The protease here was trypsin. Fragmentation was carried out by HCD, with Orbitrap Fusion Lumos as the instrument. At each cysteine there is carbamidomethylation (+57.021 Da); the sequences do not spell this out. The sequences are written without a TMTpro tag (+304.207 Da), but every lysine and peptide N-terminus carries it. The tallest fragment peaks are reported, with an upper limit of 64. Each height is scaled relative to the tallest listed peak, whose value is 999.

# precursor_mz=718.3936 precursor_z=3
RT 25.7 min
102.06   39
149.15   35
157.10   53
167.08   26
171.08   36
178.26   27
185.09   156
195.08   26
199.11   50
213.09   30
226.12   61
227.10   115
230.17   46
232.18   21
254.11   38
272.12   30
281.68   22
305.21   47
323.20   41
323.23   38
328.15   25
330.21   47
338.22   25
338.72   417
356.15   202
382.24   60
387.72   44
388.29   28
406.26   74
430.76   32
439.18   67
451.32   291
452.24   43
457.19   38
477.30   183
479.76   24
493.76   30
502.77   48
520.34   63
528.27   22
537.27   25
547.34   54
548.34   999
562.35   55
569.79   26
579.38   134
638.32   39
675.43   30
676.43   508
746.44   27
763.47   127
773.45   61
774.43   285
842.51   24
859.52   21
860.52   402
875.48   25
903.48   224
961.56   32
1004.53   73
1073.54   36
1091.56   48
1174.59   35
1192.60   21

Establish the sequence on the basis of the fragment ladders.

The neutral mass of the precursor (m/z 718.3936, 3+) is 2152.159 Da.

Reading from the C-terminal end, the y series starts at water plus a proton (19.018):
y1 451.32: +432.30 = K(+304.21)
y2 579.38: +128.06 = Q
y3 676.43: +97.05 = P
y4 763.47: +87.04 = S
y5 860.52: +97.05 = P
y6 961.56: +101.04 = T
Gap between the last y ion and the whole peptide (MH+): 1191.61 = a gap of unknown composition

Beginning at a proton (1.007), read the b ions from the N-terminus:
b1 406.26: +405.25 = T with the terminal +304.21
b2 477.30: +71.04 = A
b3 548.34: +71.04 = A
b5 774.43: +226.09 = a gap (could be E + P, in either order)
b6 903.48: +129.05 = E
b7 1004.53: +101.05 = T
b8 1091.56: +87.03 = S
b9 1192.60: +101.04 = T

The steps fix TAA(226.09 Da)ETSTTPSPQK, where a mass stands for residues that they leave open.

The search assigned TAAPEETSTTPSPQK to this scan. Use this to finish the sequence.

Gap 226.09 -> PE (226.095)
Whole peptide: calculated 2152.151 Da, measured 2152.159.

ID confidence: confident, 99%
Assignments: 102.06 [imm. E] | 157.10 [int(PS-28)] | 167.08 [int(PS-18)] | 185.09 [int(PS)] | 199.11 [int(TP)] | 226.12 [int(PQ)] | 227.10 [int(PE)] | 281.68 [y2-17^2] | 305.21 [whole tag] | 330.21 [y3-17^2] | 338.72 [y3^2] | 356.15 [int(PEE)] | 382.24 [y4^2] | 406.26 [b1] | 430.76 [y5^2] | 451.32 [y1] | 457.19 [int(PEET)] | 477.30 [b2] | 520.34 [a3] | 548.34 [b3] | 562.35 [y2-17] | 579.38 [y2] | 676.43 [y3] | 746.44 [y4-17] | 763.47 [y4] | 774.43 [b5] | 842.51 [y5-18] | 860.52 [y5] | 875.48 [a6] | 903.48 [b6] | 961.56 [y6] | 1004.53 [b7] | 1073.54 [b8-18] | 1091.56 [b8] | 1174.59 [b9-18] | 1192.60 [b9]